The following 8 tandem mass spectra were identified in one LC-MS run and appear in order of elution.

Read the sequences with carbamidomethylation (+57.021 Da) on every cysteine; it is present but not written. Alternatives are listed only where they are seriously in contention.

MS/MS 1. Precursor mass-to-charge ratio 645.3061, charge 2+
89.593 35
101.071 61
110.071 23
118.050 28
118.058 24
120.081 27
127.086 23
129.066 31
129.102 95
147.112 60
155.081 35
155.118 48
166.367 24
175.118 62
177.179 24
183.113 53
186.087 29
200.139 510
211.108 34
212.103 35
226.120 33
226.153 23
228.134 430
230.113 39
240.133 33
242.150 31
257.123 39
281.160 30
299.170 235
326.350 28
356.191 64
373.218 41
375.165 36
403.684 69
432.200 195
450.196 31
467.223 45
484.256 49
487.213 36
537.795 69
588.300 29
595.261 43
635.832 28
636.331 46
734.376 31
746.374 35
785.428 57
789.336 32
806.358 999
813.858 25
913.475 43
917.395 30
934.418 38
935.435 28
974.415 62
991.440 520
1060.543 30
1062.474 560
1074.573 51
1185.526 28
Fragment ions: y1 175.118, y3 432.200, y4 595.261, y6 806.358, y6^2 403.684, y7 934.418, y8 991.440, y9 1062.474, b2 228.134, b3 299.170, b4 356.191, b5 484.256, y6-17 789.336, y7-17 917.395, y8-17 974.415, b2-17 211.108, b3-18 281.160, b5-17 467.223, a2 200.139, int. AG 129.066, int. GQ 186.087, int. PN 212.103, int. QP 226.120, int. LAG 242.150, int. AGQ 257.123, int. PNY 375.165, imm Q 101.071
Call: NLAGQPNYPCR [secure, 99%]
Formula: C54H84N18O17S
Calculated monoisotopic mass: 1288.5983 Da
Share of listed intensity explained: 78%
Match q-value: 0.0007

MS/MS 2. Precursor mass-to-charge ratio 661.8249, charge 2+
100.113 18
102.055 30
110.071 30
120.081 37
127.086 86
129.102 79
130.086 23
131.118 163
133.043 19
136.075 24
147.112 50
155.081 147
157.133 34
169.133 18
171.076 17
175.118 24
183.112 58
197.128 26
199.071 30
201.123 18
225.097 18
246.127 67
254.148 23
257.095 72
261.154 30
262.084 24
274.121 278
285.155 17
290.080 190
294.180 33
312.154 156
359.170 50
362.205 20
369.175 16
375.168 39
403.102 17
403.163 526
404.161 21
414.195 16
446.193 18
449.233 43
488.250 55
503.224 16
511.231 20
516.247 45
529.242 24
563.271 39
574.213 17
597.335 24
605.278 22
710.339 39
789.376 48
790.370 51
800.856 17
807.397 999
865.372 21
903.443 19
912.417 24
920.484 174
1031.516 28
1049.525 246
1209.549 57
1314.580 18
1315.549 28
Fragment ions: y1 147.112, y2 261.154, y3 362.205, y4 449.233, y5 563.271, y6 710.339, y7 807.397, y8 920.484, y9 1049.525, y10 1209.549, y10^2 605.278, b2 274.121, b3 403.163, b4 516.247, y1-18 129.102, y1-17 130.086, y7-18 789.376, y7-17 790.370, y8-17 903.443, y9-18 1031.516, a2 246.127, a3 375.168, a4 488.250, int. CE-28 262.084, int. CE 290.080, int. PFN 359.170, imm E 102.055, imm F 120.081, imm C(cam) 133.043
Call: ICEIPFNSTNK [secure, 99%]
Formula: C57H91N15O19S
Calculated monoisotopic mass: 1321.6336 Da
Share of listed intensity explained: 72%
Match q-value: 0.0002

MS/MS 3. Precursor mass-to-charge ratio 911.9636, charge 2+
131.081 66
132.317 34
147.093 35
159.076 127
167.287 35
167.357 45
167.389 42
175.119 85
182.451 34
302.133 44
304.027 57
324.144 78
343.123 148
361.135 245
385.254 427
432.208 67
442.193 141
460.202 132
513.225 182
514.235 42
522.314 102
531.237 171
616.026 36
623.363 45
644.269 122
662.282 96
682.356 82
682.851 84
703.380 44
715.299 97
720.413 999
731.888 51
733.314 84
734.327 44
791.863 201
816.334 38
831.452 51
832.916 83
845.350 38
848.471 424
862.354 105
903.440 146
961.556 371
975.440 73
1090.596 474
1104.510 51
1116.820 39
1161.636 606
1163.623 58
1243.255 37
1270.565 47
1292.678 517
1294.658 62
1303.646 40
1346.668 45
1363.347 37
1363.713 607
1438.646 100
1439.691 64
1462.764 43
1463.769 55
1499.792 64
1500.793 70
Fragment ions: y1 175.119, y3 385.254, y4 522.314, y5 623.363, y6 720.413, y7 848.471, y8 961.556, y11 1294.658, b9 862.354, b10 975.440, b14 1438.646, y6-17 703.380, y7-17 831.452, parent-17^2 903.440
Call: AASDIAM[Oxidation]ADLQPTHPIR [secure, 98%]
Formula: C77H127N23O26S
Calculated monoisotopic mass: 1821.9043 Da
Share of listed intensity explained: 35%
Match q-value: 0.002

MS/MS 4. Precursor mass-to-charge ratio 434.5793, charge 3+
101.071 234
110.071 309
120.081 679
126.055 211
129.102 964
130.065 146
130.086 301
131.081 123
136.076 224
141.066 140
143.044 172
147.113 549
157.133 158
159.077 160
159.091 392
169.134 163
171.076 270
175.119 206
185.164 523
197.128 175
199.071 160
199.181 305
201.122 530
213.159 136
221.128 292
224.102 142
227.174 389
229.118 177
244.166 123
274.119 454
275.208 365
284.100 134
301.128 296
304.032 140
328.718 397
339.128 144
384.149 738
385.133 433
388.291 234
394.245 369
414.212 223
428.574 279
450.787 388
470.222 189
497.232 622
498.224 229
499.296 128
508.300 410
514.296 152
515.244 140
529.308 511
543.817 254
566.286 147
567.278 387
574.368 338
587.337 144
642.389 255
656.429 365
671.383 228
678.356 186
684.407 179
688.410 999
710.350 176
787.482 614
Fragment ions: y1 147.113, y2 275.208, y3 388.291, y4 574.368, y5 688.410, y6 787.482, y6^2 394.245, y7^2 450.787, y8^2 508.300, y9^2 543.817, y10^2 587.337, b5 515.244, y1-18 129.102, y1-17 130.086, y5-17 671.383, y8-18^2 499.296, b2-17 199.071, b4-18 384.149, b4-17 385.133, b5-18 497.232, b5-17 498.224, b7-18 710.350, a1 101.071, parent-18^3 428.574, int. SA-28 131.081, int. SA-18 141.066, int. SA 159.077, int. IV-28 185.164, int. DI-28 201.122, int. IV 213.159, int. DI 229.118, int. NW 301.128, int. NWL 414.212, imm W 159.091
Call: QSADIVNWLKK [secure, 99%]
Formula: C59H96N16O17
Calculated monoisotopic mass: 1300.7139 Da
Share of listed intensity explained: 61%
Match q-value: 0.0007

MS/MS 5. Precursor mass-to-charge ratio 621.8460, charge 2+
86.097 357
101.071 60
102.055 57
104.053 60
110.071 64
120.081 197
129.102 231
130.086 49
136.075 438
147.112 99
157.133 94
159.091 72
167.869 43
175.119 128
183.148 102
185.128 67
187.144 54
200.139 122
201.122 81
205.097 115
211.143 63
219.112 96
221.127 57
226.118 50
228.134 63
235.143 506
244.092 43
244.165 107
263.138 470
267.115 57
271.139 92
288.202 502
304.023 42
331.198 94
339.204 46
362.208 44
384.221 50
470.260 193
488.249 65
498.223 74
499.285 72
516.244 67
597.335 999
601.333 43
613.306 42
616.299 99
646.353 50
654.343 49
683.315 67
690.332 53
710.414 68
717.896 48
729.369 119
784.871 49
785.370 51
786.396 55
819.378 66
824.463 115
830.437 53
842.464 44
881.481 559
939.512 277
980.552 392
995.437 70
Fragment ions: y1 175.119, y2 288.202, y5 597.335, y6 710.414, y7 824.463, y8 881.481, y9 980.552, b2 263.138, b3 362.208, b6 646.353, b5-17 516.244, a2 235.143, int. LP-28 183.148, int. NL-28 200.139, int. LP 211.143, int. NL 228.134, int. VGN 271.139, int. VGNL 384.221, imm L/I 86.097, imm Y 136.075
Call: VYVGNLPPDIR [secure, 99%]
Formula: C57H91N15O16
Calculated monoisotopic mass: 1241.6768 Da
Share of listed intensity explained: 60%
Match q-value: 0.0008

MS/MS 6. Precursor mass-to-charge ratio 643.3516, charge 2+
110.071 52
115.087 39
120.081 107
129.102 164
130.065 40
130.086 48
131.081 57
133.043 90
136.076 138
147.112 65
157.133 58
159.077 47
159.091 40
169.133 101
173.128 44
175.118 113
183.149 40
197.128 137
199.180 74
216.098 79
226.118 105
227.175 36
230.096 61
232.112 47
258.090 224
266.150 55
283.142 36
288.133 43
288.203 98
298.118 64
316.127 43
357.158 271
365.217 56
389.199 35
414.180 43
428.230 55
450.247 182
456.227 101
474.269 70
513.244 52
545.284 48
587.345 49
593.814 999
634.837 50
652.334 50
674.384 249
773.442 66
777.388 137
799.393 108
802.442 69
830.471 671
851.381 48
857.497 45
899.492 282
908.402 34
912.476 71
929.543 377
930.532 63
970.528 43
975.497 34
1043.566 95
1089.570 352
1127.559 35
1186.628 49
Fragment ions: y1 175.118, y4 474.269, y5 587.345, y6 674.384, y7 773.442, y8 830.471, y9 929.543, y10 1089.570, y10^2 545.284, y11 1186.628, y11^2 593.814, b2 197.128, b3 357.158, b4 456.227, b5 513.244, a2 169.133, a4 428.230, parent-17^2 634.837, int. PC-28 230.096, int. PC 258.090, int. PCVG 414.180, imm C(cam) 133.043
Call: VPCVGVSIGIER [secure, 99%]
Formula: C55H96N16O17S
Calculated monoisotopic mass: 1284.6860 Da
Share of listed intensity explained: 58%
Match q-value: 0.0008

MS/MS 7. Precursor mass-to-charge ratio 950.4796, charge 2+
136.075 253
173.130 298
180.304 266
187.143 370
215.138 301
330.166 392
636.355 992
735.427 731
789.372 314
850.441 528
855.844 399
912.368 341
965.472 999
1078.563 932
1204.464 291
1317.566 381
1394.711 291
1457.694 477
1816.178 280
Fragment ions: y5 636.355, y6 735.427, y7 850.441, y8 965.472, y9 1078.563, y12 1457.694, b3 330.166, a2 173.130, imm Y 136.075
Call: TVELDTYLDDVPVQHR [probable, 90%]
Formula: C83H130N22O29
Calculated monoisotopic mass: 1898.9374 Da
Share of listed intensity explained: 63%
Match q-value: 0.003

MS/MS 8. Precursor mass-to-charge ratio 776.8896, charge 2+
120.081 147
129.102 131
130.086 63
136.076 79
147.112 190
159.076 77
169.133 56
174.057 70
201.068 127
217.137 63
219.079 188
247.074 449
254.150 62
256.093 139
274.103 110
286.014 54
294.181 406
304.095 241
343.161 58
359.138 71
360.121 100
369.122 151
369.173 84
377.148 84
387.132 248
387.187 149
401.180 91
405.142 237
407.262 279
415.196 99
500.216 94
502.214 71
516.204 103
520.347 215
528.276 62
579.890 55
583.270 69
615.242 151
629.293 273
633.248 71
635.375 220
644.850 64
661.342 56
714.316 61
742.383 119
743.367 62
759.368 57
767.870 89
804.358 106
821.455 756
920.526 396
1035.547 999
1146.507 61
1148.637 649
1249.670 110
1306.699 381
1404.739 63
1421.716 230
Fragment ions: y1 147.112, y2 294.181, y3 407.262, y4 520.347, y5 635.375, y6 821.455, y7 920.526, y8 1035.547, y9 1148.637, y10 1249.670, y11 1306.699, y12 1421.716, b2 247.074, b3 304.095, b4 405.142, b6 633.248, b10 1146.507, y1-18 129.102, y1-17 130.086, y11-18^2 644.850, b4-18 387.132, b5-18 500.216, b6-18 615.242, b7-18 714.316, a2 219.079, a4 377.148, parent-18^2 767.870, int. GT 159.076, int. DGT-18 256.093, int. DGT 274.103, int. DGTL 387.187, int. DVW 401.180, int. WDI 415.196, int. DVWD 516.204, int. WDII 528.276, imm F 120.081
Call: MDGTLDVWDIIFK [secure, 99%]
Formula: C72H109N15O21S
Calculated monoisotopic mass: 1551.7643 Da
Share of listed intensity explained: 81%
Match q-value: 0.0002

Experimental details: Enzyme: trypsin. Spectra were recorded on Q Exactive HF using HCD fragmentation.